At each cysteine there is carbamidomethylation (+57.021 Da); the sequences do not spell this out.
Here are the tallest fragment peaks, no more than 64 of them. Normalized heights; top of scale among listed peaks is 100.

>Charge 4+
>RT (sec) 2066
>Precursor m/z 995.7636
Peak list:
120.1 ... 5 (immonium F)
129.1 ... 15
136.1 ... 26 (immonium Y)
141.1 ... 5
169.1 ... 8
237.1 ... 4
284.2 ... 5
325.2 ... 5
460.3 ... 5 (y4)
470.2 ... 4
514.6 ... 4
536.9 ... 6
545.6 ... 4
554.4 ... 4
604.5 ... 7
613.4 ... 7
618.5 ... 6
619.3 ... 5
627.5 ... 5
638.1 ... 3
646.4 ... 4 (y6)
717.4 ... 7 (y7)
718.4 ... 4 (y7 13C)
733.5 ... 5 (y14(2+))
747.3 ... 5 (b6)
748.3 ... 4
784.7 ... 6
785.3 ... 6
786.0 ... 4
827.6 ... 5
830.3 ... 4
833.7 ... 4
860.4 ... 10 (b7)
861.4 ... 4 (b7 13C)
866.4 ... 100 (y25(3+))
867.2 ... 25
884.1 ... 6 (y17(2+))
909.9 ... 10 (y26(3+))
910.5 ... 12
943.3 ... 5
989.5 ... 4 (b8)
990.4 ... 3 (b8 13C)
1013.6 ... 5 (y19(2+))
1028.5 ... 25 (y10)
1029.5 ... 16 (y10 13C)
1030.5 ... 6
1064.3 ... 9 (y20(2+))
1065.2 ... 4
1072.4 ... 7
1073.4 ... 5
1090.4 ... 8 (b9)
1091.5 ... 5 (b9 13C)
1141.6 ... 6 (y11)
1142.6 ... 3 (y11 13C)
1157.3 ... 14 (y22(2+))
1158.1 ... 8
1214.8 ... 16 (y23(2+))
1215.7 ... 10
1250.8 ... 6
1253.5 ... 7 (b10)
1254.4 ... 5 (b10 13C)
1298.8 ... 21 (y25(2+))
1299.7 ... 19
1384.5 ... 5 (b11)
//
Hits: {"IKDEFNLETYMPAN[Deamidated]GETCVISTPVKIPVDASVSLLK": "90%"}
Modified residues: deamidation on N14; Elemental formula: C177H287N41O58S2; Precursor mass error: +1.1 ppm; Explained intensity: 60%; Cleavages seen: 17 of 35; Protein's organism: Drosophila melanogaster; Observed mass: 3979.025 Da

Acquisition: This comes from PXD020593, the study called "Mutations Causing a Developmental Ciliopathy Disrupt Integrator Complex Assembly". Species in the dataset: Drosophila melanogaster and Homo sapiens. Experimental condition: strain: S2. The proteins had been digested by trypsin. The instrument was Orbitrap Fusion. Fragment tolerance: 0.5 m/z.